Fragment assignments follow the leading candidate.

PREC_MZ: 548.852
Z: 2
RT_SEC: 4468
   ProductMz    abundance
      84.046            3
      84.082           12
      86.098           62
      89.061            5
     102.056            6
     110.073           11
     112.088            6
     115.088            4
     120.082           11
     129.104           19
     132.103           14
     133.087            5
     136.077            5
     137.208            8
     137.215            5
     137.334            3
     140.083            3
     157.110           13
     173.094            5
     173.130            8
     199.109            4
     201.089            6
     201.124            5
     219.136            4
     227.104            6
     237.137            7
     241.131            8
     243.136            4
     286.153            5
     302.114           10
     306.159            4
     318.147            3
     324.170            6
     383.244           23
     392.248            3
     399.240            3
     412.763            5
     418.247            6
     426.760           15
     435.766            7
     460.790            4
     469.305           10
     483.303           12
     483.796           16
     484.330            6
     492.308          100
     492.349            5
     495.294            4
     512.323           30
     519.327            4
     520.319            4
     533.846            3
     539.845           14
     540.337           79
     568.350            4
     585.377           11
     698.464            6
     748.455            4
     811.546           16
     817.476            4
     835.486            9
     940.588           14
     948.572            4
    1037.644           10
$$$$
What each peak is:
- y1 +L, 132.103
- y5, 585.377
- y6 +I, 698.464
- y7 +L, 811.546
- y8 +E, 940.588
- b2 +RE, 286.153
- b3 +L, 399.240
- b4 +I, 512.323
- b6++ +PR, 383.244
- b7++ +S, 426.760
- b8++ +I, 483.303
- y5-NH3, 568.350
- b4-NH3, 495.294
- b6-NH3, 748.455
- b7-NH3, 835.486
- b7-NH3++, 418.247
- b8-NH3, 948.572
- a4, 484.330
- p-H2O++, 539.845
- p-NH3++, 540.337
- internal-SI-CO, 173.130
- internal-SI, 201.124
- internal-EL, 243.136
- E-H2O immonium, 84.046
- L/I immonium, 86.098
- E immonium, 102.056
- R-NH3 immonium, 112.088
Best hit: RELIPRSIL
Estimated confidence: very high
Close rivals: none
Formula: C49H89N15O13
Share of listed intensity explained: 52%
Bonds covered: 7 of 8
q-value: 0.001
From protein: LIM domain-binding protein 1 (LDB1, Q86U70)
Protein positions: 205-213
Protein's organism: Homo sapiens
Measured neutral mass: 1095.689 Da

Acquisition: The sample under study is from Homo sapiens. The sample: strain: HAP1; material: cultured cells; extract: HLA class I immunopeptides (W6/32 immunoprecipitation). These peptides were analyzed without prior protease digestion. Fragment spectra were generated by HCD and measured on Q Exactive HF.